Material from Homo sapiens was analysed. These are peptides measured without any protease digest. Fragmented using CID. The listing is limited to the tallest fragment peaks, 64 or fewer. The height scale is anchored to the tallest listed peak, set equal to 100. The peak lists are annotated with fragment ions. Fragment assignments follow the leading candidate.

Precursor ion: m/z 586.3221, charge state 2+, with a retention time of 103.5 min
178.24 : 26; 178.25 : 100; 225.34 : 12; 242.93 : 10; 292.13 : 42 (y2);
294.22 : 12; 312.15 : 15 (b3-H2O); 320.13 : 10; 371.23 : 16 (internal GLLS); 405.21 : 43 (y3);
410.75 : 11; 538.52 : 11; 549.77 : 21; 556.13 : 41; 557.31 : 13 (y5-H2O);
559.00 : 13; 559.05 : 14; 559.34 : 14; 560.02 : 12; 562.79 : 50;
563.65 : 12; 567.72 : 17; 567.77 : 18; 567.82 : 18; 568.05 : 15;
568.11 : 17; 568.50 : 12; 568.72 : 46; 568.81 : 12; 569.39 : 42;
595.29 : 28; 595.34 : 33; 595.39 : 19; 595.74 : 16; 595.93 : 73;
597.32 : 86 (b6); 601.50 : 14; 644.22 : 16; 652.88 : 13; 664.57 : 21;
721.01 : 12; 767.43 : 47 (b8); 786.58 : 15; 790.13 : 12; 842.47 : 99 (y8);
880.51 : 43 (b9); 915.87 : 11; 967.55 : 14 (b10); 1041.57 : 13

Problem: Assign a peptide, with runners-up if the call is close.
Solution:
#1 ISEPGLGLLSW: 99%